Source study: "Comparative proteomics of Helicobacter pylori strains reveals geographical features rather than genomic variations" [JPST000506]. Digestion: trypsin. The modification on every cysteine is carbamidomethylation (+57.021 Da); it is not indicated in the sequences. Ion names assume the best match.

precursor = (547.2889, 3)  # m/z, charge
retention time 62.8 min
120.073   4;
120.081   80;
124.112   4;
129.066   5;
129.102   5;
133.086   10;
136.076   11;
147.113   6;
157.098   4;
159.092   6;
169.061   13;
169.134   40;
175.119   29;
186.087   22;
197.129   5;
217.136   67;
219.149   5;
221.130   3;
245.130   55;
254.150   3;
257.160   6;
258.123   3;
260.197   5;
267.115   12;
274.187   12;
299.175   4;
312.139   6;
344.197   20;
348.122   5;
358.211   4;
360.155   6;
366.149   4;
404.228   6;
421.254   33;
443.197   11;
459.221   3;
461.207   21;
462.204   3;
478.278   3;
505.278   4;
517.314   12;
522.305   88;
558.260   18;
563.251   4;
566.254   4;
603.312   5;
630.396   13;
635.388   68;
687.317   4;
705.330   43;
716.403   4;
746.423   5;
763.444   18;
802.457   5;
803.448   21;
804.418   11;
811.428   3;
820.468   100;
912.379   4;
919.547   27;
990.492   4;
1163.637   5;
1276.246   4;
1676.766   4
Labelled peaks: 175.119 is y1; 274.187 is y2; 421.254 is y3; 522.305 is y4; 635.388 is y5; 763.444 is y6; 820.468 is y7; 245.130 is b2; 461.207 is b4; 257.160 is y2-NH3; 404.228 is y3-NH3; 505.278 is y4-NH3; 746.423 is y6-NH3; 802.457 is y7-H2O; 803.448 is y7-NH3; 443.197 is b4-H2O; 217.136 is a2; 129.102 is int(VG-CO); 157.098 is int(VG); 186.087 is int(GQ); 299.175 is int(GQL); 348.122 is int(MTD); 120.081 is immonium F; 462.204 is b4 13C
Candidate: IMTDP[Oxidation]FVGQLTFVR
ID confidence: 0.65
Alternative assignments: IM[Oxidation]TDPFVGQLTFVR 0.35
Too few site-determining ions to place the modification firmly.
Protein: Elongation factor G (fusA, P56002)
Taxon: Helicobacter pylori
Observed mass: 1638.845 Da